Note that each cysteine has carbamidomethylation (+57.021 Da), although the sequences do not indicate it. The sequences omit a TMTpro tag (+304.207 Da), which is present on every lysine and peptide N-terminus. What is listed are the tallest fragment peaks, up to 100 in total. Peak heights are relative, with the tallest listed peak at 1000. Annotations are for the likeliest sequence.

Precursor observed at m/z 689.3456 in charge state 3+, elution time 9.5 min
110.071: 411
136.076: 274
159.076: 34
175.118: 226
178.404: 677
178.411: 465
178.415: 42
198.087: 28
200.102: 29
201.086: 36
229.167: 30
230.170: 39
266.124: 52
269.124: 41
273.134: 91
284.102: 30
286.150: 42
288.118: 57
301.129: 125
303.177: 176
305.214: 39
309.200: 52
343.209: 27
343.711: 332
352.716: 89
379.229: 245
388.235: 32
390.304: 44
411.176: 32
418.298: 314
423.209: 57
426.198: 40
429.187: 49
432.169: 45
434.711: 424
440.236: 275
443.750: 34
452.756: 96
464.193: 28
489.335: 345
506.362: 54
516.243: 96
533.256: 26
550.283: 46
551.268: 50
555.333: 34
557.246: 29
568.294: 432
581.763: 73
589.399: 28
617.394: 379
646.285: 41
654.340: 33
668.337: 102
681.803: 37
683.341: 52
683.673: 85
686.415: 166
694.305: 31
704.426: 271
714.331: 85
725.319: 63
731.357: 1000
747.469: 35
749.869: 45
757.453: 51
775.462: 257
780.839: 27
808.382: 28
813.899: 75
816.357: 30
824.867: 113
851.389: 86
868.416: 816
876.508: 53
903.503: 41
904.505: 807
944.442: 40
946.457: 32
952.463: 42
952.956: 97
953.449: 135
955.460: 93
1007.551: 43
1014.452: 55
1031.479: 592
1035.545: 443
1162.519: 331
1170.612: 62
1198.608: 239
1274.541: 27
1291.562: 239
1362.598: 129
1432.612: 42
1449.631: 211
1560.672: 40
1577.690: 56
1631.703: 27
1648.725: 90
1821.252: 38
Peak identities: 175.118 y1 | 303.177 y2 | 440.236 y3 | 568.294 y4 | 731.357 y5 | 868.416 y6 | 434.711 y6^2 | 1031.479 y7 | 516.243 y7^2 | 1162.519 y8 | 581.763 y8^2 | 1291.562 y9 | 646.285 y9^2 | 1362.598 y10 | 681.803 y10^2 | 1449.631 y11 | 725.319 y11^2 | 1577.690 y12 | 1648.725 y13 | 824.867 y13^2 | 418.298 b1 | 489.335 b2 | 617.394 b3 | 704.426 b4 | 775.462 b5 | 904.505 b6 | 1035.545 b7 | 1198.608 b8 | 668.337 b9^2 | 749.869 b10^2 | 813.899 b11^2 | 946.457 b13^2 | 286.150 y2-NH3 | 423.209 y3-NH3 | 550.283 y4-H2O | 551.268 y4-NH3 | 714.331 y5-NH3 | 851.389 y6-NH3 | 426.198 y6-NH3^2 | 1014.452 y7-NH3 | 1274.541 y9-NH3 | 1432.612 y11-NH3 | 1560.672 y12-NH3 | 780.839 y12-NH3^2 | 1631.703 y13-NH3 | 816.357 y13-NH3^2 | 686.415 b4-H2O | 757.453 b5-H2O | 390.304 a1 | 589.399 a3 | 747.469 a5 | 876.508 a6 | 1007.551 a7 | 1170.612 a8 | 683.341 prec-H2O^3 | 683.673 prec-NH3^3 | 159.076 int. SA | 200.102 int. AQ | 201.086 int. AE | 266.124 int. QH | 273.134 int. YH-CO | 288.118 int. SAE | 301.129 int. YH | 429.187 int. HYQ | 432.169 int. MYH | 464.193 int. YHY | 557.246 int. YQHQ | 110.071 imm. H | 136.076 imm. Y | 305.214 whole tag
Peptide call: LAQSAEMYHYQHQR
Probability: 0.99
PTMs: only the fixed ones
Precursor error: +1.2 ppm
Explained intensity: 79%
Protein match: Neural proliferation differentiation and control protein 1 (NPDC1, Q9NQX5)
Position in protein: 242-255
Organism: Homo sapiens
Stretches of unproven order: none

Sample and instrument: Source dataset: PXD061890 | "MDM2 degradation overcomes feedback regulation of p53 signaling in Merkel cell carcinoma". Sampled organism(s): Homo sapiens. The study tests whether degrading MDM2 (KTX-049, KT-253) activates p53 more potently than inhibiting it (DS-3032) in Merkel cell carcinoma. In this dataset, virus-positive MCC cell lines MKL-1 and WaGa were treated in triplicate with DMSO, KTX-049 or DS-3032 for 1 or 24 h. Their proteomes were profiled by TMT multiplexing, with each run being one fraction of a cell-line plex. Protease: trypsin. Instrument used: Orbitrap Fusion Lumos. Fragmentation used: HCD.